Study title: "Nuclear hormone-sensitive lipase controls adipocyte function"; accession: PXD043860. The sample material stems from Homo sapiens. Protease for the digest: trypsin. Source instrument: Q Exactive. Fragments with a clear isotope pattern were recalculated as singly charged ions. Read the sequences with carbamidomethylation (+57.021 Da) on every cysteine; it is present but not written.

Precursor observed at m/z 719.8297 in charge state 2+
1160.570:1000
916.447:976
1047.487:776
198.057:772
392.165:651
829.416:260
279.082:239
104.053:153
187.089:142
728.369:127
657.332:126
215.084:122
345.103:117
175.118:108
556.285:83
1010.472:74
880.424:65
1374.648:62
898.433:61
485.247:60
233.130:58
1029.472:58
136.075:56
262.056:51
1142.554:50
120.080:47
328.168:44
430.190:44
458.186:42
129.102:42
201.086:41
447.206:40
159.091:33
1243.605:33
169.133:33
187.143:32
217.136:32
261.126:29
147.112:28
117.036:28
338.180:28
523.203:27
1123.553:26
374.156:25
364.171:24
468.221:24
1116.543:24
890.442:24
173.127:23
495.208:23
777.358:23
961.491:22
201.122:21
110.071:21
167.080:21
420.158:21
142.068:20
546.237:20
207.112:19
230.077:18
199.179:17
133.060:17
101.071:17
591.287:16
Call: MM[+15.9949]LMSTATAFYR
Chance of being right: 70%
Other possibilities: M[+15.9949]MLMSTATAFYR, 30%
Positional isomers that this scan does not fully resolve.
Protein: Microsomal glutathione S-transferase 1 (MGST1, P10620)
Position in protein: 27-38
Taxon: Homo sapiens
Precursor neutral mass: 1437.645 Da
Fragment ions, taking the likeliest candidate:
mz,ion
104.05,M immonium
120.08,F immonium
136.08,Y immonium
175.12,y1
215.08,b2-CH4SO
233.13,internal M[+15.9949]L-CO
261.13,internal M[+15.9949]L
279.08,b2
328.17,b3-CH4SO
338.18,y2
364.17,a3
374.16,b3-H2O
392.17,b3
468.22,y3-NH3
485.25,y3
495.21,a4
523.20,b4
546.24,b5-CH4SO
556.29,y4
657.33,y5
728.37,y6
829.42,y7
898.43,y8-H2O
916.45,y8
1029.47,y9-H2O
1047.49,y9
1142.55,y10-H2O
1160.57,y10
1243.61,y11-CH4SO